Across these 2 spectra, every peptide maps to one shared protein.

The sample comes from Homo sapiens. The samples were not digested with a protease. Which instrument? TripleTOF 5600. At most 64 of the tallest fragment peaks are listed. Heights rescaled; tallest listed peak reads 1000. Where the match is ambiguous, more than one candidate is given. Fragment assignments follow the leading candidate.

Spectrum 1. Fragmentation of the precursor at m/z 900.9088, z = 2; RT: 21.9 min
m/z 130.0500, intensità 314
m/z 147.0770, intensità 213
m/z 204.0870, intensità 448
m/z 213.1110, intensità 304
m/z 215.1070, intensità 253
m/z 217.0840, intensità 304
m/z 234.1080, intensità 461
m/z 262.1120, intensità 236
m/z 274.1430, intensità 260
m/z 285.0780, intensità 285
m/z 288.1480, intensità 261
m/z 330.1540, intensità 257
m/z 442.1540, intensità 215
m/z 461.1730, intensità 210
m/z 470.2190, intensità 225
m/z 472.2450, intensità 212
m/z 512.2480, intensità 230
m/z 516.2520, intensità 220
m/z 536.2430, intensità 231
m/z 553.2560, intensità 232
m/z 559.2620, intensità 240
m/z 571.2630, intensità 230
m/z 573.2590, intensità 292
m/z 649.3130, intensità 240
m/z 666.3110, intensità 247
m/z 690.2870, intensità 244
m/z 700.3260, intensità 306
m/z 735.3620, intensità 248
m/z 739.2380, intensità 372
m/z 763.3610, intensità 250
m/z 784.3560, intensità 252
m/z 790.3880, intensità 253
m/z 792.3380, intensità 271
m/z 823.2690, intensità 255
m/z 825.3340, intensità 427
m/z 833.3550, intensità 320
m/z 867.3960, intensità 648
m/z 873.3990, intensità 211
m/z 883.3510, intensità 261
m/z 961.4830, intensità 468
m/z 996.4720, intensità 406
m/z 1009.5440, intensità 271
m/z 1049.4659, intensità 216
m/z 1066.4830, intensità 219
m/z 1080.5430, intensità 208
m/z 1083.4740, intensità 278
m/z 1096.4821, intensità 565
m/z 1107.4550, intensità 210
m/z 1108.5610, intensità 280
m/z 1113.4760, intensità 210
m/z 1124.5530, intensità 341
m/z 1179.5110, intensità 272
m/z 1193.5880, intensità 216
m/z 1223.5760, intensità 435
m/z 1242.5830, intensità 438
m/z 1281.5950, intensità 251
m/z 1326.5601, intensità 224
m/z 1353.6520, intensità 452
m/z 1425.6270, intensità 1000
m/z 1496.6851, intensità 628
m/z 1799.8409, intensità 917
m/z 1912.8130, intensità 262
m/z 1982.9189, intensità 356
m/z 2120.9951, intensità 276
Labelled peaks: 147.0770 y(1), 234.1080 y(2), 996.4720 y(9), 1242.5830 y(11), 215.1070 b(2), 961.4830 b(8), 1108.5610 b(9), 1223.5760 b(10), 1425.6270 b(12), 1496.6851 b(13), 784.3560 b(14)^2, 130.0500 y(1)-NH3, 217.0840 y(2)-NH3, 1353.6520 y(12)-NH3, 472.2450 b(8)-H2O^2, 1080.5430 a(9)
Candidates, best first: {"VDDTQFVRFDSDAASQ": "confident, 99%"}

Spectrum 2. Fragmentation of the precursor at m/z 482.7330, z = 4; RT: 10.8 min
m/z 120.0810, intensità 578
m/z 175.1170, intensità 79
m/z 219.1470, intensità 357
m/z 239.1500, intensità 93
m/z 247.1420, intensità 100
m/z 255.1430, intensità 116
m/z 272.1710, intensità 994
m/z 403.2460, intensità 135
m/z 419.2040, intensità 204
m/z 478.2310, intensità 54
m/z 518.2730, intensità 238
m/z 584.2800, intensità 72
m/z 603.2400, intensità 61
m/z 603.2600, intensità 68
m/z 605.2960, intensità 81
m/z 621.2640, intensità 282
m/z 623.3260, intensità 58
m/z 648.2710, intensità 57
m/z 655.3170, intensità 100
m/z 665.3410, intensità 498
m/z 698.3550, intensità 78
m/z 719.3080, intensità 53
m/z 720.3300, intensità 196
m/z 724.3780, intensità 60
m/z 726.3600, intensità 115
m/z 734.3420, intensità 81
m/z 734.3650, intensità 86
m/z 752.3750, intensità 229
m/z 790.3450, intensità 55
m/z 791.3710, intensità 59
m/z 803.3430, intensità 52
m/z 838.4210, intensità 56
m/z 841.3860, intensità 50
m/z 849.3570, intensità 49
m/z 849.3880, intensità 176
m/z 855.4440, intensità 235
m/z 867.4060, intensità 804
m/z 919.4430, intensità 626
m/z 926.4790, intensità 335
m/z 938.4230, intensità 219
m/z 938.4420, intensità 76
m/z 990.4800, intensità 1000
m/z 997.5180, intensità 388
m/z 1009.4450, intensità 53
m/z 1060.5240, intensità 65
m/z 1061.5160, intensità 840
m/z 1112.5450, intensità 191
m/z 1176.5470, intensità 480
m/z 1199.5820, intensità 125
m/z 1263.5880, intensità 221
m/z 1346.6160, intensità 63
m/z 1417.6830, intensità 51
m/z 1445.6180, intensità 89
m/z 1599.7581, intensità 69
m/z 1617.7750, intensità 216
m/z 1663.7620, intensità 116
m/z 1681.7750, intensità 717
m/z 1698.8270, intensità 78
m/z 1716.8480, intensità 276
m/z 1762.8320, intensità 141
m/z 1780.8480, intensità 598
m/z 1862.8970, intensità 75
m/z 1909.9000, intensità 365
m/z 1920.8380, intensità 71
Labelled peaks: 175.1170 y(1), 272.1710 y(2), 919.4430 y(7), 990.4800 y(8), 1061.5160 y(9), 1176.5470 y(10), 1263.5880 y(11), 1681.7750 y(14), 841.3860 y(14)^2, 1780.8480 y(15), 247.1420 b(2), 403.2460 b(3), 665.3410 b(5), 752.3750 b(6), 867.4060 b(7), 938.4420 b(8), 255.1430 y(2)-NH3, 855.4440 y(7)-CH4SO, 926.4790 y(8)-CH4SO, 997.5180 y(9)-CH4SO, 1112.5450 y(10)-CH4SO, 1199.5820 y(11)-CH4SO, 1617.7750 y(14)-CH4SO, 1663.7620 y(14)-H2O, 1716.8480 y(15)-CH4SO, 1762.8320 y(15)-H2O, 734.3650 b(6)-H2O, 849.3880 b(7)-H2O, 219.1470 a(2), 724.3780 a(6), 478.2310 precursor-H2O^4, 419.2040 RFD internal, 518.2730 VRFD internal, 120.0810 imm F
Candidates, best first: {"FVRFDSDAASQRM[+15.9949]EPR": "confident, 99%"}

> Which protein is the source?
HLA class I histocompatibility antigen, A alpha chain (HLA-A, P04439).

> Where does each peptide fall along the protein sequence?
VDDTQFVRFDSDAASQ (52-67), FVRFDSDAASQRMEPR (57-72).

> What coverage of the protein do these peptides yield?
Covered residues: 21/365 (6%).